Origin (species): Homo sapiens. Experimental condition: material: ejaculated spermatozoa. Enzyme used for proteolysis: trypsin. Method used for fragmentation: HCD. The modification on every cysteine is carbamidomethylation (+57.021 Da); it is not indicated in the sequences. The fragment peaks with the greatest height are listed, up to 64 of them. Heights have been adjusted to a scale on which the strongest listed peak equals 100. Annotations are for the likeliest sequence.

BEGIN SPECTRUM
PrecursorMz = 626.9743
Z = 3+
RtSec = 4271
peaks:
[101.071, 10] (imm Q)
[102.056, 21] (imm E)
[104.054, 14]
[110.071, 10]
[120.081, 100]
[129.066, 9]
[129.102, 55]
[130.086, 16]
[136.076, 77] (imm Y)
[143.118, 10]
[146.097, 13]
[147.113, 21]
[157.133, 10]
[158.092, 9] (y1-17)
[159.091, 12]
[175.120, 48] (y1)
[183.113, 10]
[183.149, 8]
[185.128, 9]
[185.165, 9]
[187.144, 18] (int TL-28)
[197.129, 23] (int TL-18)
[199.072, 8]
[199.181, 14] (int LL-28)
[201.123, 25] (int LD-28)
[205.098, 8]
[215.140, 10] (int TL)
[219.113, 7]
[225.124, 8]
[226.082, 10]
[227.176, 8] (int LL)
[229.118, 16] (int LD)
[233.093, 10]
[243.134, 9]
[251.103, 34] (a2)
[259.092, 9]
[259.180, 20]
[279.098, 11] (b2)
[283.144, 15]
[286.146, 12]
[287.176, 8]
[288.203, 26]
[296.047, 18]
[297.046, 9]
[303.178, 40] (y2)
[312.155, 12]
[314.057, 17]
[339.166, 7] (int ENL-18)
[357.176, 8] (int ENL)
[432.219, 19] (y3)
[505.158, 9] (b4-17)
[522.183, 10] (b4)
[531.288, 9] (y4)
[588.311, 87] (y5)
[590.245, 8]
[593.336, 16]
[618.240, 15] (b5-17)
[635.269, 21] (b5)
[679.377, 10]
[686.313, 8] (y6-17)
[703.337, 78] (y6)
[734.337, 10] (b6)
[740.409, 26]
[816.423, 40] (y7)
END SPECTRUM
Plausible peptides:
  N[+0.9840]YENLVDTLLDGVEQR (probable, 95%)
Modifications: deamidation on N1; Elemental formula: C80H127N21O31; Calculated monoisotopic mass: 1877.9007 Da; Mass error: +0.2 ppm; Protein match: Proteasome activator complex subunit 4 (PSME4, Q14997); Neutral mass: 1877.901 Da; Stretches of unproven order: N1-Y2, E3-N4, D7-L9